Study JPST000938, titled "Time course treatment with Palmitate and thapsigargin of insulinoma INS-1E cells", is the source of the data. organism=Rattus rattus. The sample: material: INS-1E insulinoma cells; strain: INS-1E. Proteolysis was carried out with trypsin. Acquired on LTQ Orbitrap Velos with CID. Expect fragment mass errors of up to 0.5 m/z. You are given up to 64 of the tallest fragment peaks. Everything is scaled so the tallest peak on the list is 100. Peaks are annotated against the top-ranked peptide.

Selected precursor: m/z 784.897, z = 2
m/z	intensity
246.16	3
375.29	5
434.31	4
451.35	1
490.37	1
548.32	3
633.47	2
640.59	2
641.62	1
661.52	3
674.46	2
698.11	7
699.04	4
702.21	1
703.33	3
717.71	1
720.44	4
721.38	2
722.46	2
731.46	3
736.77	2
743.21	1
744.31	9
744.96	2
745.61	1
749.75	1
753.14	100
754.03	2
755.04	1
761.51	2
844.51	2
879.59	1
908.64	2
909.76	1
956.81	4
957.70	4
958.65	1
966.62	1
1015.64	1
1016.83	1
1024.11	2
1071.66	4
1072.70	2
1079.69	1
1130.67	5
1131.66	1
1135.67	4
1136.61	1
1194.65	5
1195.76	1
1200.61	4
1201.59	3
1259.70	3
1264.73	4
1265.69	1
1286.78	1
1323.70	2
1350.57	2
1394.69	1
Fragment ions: y2 at 246.16, y3 at 375.29, b1 at 434.31, b2 at 548.32, b3 at 661.52, y6 at 674.46, y7-NH3 at 744.31, y7 at 761.51, y10 at 1135.67, y10 13C at 1136.61, b8 at 1194.65, b8 13C at 1195.76, b9 at 1323.70
ID: (itraq8)-ENLM(ox)SALDEAR [confident]
Modified residues: an iTRAQ 8-plex tag on the N-terminus and oxidation on M4
Share of listed intensity explained: 19%
Cleavages seen: 7 of 10
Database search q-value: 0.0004
Observed mass: 1567.779 Da
Residues the ladder does not order: A6-D8, A10-R11